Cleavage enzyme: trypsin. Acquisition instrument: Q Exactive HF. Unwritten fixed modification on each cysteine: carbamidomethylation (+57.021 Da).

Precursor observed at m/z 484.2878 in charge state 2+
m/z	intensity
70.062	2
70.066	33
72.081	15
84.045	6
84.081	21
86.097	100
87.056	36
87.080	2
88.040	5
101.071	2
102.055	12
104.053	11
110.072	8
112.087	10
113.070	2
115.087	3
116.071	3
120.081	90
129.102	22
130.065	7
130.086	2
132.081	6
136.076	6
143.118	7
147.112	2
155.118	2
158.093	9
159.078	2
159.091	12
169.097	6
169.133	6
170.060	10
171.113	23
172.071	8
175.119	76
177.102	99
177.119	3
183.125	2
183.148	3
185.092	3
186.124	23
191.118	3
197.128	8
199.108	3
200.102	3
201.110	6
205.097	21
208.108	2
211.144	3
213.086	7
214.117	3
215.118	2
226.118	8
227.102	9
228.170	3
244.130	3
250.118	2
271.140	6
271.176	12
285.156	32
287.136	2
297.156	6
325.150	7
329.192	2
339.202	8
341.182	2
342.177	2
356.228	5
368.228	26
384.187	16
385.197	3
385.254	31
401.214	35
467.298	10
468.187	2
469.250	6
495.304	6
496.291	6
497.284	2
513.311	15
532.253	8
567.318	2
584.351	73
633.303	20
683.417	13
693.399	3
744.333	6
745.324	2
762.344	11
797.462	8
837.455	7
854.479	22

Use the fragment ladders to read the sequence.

At charge 2+, a precursor m/z of 484.2878 gives a neutral mass of 966.561 Da.

y ions read from the C-terminal end; the starting point is water plus a proton (19.018):
y1 175.119: +156.101 = R
y3 385.254: +210.135 = a gap that may be L/I + P (this step gives no order)
y4 513.311: +128.057 = Q
y5 584.351: +71.040 = A
y6 683.417: +99.066 = V
y7 797.462: +114.045 = N
y8 854.479: +57.017 = G
Gap from the last y ion to MH+: 113.09 = L/I

Take a proton (1.007) as the start and read the b series from the N-terminus:
b2 171.113: +170.106 = a gap that may be A + V, or G + L/I (this step gives no order)
b3 285.156: +114.043 = N

Putting the steps together: LGNVAQ<210.135>R. This is not a full sequence. Each L may be isoleucine.

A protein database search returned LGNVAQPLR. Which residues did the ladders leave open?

PL weighs 210.137, for the gap of 210.135.
Calculated mass 966.561 Da; observed 966.561 Da.

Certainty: 0.99
Fragment annotation:
70.066 immonium P
72.081 immonium V
84.045 immonium Q-NH3
86.097 immonium L/I
87.056 immonium N
101.071 immonium Q
112.087 immonium R-NH3
143.118 a2
158.093 y1-NH3
171.113 b2
172.071 int. GN
175.119 y1
183.148 int. PL-CO
186.124 int. NV-CO
200.102 int. AQ
211.144 int. PL
214.117 int. NV
226.118 int. QP
271.140 int. GNV
271.176 y2-NH3
285.156 b3
297.156 int. AQP
339.202 int. QPL
342.177 int. GNVA
368.228 y3-NH3
385.254 y3
495.304 y4-H2O
496.291 y4-NH3
513.311 y4
567.318 y5-NH3
584.351 y5
683.417 y6
797.462 y7
837.455 y8-NH3
854.479 y8